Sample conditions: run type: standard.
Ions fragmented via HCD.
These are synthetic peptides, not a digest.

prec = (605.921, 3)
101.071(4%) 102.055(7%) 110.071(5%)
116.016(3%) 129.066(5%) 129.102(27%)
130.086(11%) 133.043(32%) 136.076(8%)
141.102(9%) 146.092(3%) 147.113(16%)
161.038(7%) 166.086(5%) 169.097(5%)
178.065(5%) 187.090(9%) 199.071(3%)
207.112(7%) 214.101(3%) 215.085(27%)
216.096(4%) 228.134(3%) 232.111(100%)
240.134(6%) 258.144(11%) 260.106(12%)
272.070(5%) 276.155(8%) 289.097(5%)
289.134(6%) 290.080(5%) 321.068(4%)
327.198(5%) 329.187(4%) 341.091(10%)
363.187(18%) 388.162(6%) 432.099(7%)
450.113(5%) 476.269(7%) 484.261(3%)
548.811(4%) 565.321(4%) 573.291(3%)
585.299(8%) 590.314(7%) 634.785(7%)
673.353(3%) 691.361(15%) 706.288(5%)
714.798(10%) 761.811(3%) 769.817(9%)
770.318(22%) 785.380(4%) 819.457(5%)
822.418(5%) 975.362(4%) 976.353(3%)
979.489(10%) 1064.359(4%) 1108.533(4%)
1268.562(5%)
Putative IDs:
#1 C(+57.02)VQC(+57.02)C(+57.02)EC(+57.02)KTNLSEK | 99%
Molecular formula: C69H118N22O27S4 | Theoretical neutral mass: 1814.7420 Da | Explained intensity: 71% | Bonds covered: 12 of 13 | Residues the ladder does not order: C1-V2
Fragment assignments:
147.113  y1
276.155  y2
363.187  y3
476.269  y4
590.314  y5
691.361  y6
819.457  y7
979.489  y8
1108.533  y9
1268.562  y10
634.785  y10^2
714.798  y11^2
260.106  b2
388.162  b3
129.102  y1-18
130.086  y1-17
258.144  y2-18
573.291  y5-17
673.353  y6-18
706.288  y11-17^2
769.817  y12-18^2
770.318  y12-17^2
133.043  a1
232.111  a2
216.096  int. TN
228.134  int. VQ
272.070  int. C(+57.02)E-18
289.097  int. QC(+57.02)
289.134  int. C(+57.02)K
290.080  int. C(+57.02)E
321.068  int. C(+57.02)C(+57.02)
432.099  int. C(+57.02)C(+57.02)E-18
450.113  int. C(+57.02)C(+57.02)E
101.071  imm Q
102.055  imm E